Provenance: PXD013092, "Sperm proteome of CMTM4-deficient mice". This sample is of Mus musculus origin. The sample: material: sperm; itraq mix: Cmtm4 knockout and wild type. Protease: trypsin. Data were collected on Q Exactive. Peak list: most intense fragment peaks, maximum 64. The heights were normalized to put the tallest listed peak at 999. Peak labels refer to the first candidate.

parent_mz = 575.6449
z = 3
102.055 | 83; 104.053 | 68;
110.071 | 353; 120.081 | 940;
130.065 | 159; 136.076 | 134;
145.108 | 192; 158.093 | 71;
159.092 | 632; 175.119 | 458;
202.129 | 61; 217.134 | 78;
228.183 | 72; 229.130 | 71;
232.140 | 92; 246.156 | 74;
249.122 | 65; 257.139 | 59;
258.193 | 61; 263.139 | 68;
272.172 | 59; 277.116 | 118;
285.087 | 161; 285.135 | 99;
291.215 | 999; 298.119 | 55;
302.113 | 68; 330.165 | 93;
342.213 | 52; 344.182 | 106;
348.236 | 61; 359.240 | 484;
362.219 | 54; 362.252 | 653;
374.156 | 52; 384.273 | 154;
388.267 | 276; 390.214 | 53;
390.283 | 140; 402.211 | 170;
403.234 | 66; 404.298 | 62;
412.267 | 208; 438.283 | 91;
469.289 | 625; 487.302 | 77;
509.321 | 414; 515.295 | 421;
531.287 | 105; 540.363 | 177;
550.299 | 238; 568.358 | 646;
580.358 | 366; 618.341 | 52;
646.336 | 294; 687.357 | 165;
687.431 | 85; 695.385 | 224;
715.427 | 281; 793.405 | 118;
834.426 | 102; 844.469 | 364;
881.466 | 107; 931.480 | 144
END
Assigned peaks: 291.215 y1, 120.081 immonium F, 362.252 y2, 568.358 b5, 159.092 immonium W, 469.289 b4, 509.321 y3, 580.358 y4, 844.469 b7, 715.427 b6, 695.385 y5, 412.267 b3, 145.108 cleaved tag, 540.363 a5, 384.273 a3, 277.116 internal FE, 881.466 y6, 687.431 a6, 102.055 immonium E, 302.113 internal WD, 249.122 internal FE-CO, 202.129 b1
Top hit: [+144.1021]-GPIGVFEWDAFAK[+144.1021] [99%]
Error: -2.8 ppm
Bond coverage: 11 of 12
Protein match: Phosphoglycerate kinase 2 (Pgk2, P09041)
Residues: 338-350
Species: Mus musculus